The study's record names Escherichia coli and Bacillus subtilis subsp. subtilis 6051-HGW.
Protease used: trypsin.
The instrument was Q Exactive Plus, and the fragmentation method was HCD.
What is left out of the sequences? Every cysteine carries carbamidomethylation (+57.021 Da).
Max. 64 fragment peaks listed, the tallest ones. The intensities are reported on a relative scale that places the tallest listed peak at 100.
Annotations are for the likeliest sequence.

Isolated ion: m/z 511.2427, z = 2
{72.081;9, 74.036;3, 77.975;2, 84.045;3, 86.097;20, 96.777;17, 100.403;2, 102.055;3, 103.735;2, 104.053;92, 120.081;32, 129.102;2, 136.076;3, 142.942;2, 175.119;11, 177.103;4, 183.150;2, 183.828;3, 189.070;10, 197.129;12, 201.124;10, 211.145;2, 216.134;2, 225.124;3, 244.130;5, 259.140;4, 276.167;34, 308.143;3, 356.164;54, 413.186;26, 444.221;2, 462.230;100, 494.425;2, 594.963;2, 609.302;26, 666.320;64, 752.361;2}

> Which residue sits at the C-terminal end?
R = arginine.

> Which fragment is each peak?
175.119 (y_1); 276.167 (y_2); 462.230 (y_4); 609.302 (y_5); 666.320 (y_6); 225.124 (b_2); 356.164 (b_3); 413.186 (b_4); 259.140 (y_2-NH3); 444.221 (y_4-H2O); 84.045 (a_1); 197.129 (a_2); 189.070 (int MG); 86.097 (Imm-L/I); 102.055 (Imm-E); 104.053 (Imm-M); 120.081 (Imm-F)

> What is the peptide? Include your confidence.
  [Gln->pyro-Glu]-QLMGFGETR | almost certain

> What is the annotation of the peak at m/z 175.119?
m/z 175.119 corresponds to y_1, i.e. the last residue (R), charge 1+.

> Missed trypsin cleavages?
None.